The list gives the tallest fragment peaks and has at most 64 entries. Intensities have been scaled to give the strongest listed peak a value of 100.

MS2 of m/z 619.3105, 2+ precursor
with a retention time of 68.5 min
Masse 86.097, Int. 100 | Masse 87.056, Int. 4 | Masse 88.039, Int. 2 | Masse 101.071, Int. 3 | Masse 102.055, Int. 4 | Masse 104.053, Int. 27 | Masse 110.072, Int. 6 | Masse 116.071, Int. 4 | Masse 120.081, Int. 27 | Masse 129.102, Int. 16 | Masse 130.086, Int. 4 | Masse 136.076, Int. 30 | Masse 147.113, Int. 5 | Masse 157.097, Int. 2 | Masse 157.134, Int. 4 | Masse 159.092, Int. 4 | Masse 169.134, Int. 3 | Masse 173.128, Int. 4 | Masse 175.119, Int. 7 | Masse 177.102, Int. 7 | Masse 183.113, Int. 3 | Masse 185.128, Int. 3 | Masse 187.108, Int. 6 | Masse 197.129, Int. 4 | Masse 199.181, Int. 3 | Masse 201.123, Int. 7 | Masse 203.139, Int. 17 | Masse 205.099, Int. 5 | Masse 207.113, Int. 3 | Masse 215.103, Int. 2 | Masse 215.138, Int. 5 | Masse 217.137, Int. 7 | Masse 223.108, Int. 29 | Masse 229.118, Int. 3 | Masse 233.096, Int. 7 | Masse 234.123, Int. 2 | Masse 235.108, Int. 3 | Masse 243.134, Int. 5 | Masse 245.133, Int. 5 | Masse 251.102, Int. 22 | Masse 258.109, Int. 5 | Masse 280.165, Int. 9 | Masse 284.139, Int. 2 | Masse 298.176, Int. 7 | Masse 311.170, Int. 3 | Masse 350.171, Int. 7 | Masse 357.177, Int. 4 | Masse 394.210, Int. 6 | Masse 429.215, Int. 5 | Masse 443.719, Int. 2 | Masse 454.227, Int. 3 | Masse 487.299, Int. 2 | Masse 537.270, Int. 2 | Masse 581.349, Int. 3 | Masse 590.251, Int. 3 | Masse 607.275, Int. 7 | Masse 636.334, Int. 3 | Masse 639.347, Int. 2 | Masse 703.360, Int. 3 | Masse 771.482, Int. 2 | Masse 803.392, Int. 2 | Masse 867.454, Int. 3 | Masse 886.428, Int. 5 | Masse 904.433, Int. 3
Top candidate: SYVE(me)NPVTMLA
Certainty: 90%
Modifications: methylation on E4 | Formula: C55H88N12O18S | Explained intensity: 70% | Cleavages seen: 6 of 10 | Neutral mass: 1236.606 Da
Interpreted peaks: 86.097 is immonium L/I | 136.076 is immonium Y | 223.108 is a2 | 104.053 is immonium M | 251.102 is b2 | 203.139 is y2 | 280.165 is internal-PVT-H2O | 350.171 is b3 | 298.176 is internal-PVT | 607.275 is b5 | 233.096 is internal-TM | 217.137 is internal-ML-CO | 201.123 is internal-VT | 258.109 is internal-E(me)N | 205.099 is internal-TM-CO | 215.138 is internal-VE(me)-CO | 429.215 is internal-PVTM | 886.428 is b8-H2O | 243.134 is internal-VE(me) | 245.133 is internal-ML | 357.177 is internal-VE(me)N | 197.129 is internal-PV | 173.128 is internal-VT-CO | 87.056 is immonium N | 169.134 is internal-PV-CO | 904.433 is b8 | 590.251 is b5-NH3 | 185.128 is y2-H2O | 183.113 is internal-VT-H2O | 454.227 is internal-VE(me)NP | 311.170 is internal-NPV | 803.392 is b7

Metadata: The material is from Maribacter sp. MAR_2009_72. Sample details: strain: MAR_2009_72 (DSM 29384); material: cells; medium: HaHa_100V with 0.3 g/L casamino acids; treatment: galactose; dose: 2 g/L; time: harvest at OD600 0.25. Protease used: trypsin. Instrument: Q Exactive HF, HCD.